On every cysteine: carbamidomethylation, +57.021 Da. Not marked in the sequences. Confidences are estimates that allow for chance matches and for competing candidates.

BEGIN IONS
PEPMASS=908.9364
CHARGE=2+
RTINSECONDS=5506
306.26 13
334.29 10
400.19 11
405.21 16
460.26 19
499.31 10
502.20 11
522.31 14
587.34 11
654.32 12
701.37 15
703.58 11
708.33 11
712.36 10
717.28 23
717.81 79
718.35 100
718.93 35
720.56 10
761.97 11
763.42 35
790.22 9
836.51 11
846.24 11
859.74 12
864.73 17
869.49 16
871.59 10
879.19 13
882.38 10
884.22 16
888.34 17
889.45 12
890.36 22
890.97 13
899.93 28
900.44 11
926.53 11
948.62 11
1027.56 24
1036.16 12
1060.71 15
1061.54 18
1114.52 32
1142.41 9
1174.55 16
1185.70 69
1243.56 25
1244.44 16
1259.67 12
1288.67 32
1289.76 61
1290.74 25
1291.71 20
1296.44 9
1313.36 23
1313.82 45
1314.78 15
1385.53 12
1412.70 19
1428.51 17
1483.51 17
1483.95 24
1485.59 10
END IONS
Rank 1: WFAVQASTYSTDALEK
Est. probability: 99%
Mods: none
Molecular formula: C83H121N19O27
Calculated monoisotopic mass: 1815.8679 Da
Mass error: -5.3 ppm
Share of listed intensity explained: 31%
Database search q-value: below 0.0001
Precursor neutral mass: 1815.858 Da
Stretches of unproven order: W1-F2, S10-D12, L14-K16
Identified fragments: y4 460.26; y7 763.42; y8 926.53; y9 1027.56; y10 1114.52; y11 1185.70; y12 1313.82; y13 1412.70; y14 1483.95; b2 334.29; b3 405.21; b6 703.58; b7 790.22; b13 1428.51; a2 306.26; parent-H2O++ 899.93; y12 isotope 1314.78

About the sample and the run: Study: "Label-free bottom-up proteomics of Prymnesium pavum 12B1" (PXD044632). The sample under study is from Prymnesium parvum. Experimental condition: strain: 12B1; material: lyophilized cell pellet; extract: tryptic peptides (urea/SDS lysate). Peptides were produced with trypsin as the protease. The fragmentation method was CID, and the measurements were made on Orbitrap Fusion. Fragments were measured at unit resolution, so match them within 0.5 m/z.